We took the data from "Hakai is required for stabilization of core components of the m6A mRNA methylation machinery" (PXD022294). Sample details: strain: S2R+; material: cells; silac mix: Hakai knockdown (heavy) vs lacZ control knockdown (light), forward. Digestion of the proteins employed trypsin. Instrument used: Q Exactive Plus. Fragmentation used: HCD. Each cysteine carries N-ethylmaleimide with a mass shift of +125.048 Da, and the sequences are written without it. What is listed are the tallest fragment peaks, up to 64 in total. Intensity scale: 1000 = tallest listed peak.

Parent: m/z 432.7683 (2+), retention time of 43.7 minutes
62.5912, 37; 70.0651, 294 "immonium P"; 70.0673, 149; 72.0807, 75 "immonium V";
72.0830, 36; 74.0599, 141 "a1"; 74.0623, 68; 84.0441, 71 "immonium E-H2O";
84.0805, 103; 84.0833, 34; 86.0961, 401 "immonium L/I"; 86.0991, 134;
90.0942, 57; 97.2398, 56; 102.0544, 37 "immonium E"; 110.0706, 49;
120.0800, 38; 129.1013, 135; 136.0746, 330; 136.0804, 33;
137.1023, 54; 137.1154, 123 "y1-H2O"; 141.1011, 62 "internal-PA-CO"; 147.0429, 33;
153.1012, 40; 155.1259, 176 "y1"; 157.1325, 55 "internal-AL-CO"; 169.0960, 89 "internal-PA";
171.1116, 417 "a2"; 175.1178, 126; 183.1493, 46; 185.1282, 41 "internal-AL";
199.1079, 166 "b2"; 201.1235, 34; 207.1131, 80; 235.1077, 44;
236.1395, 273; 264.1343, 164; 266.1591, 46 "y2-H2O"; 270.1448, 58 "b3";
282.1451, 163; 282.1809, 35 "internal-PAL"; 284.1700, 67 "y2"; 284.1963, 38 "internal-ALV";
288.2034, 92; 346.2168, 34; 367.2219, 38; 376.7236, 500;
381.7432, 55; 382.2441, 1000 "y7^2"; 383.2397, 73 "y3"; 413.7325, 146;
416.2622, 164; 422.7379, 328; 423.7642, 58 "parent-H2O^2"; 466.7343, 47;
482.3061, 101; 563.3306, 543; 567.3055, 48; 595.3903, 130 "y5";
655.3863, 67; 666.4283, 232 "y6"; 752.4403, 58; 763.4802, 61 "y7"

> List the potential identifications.
- TPALVVEK(+8) (prob. 99%)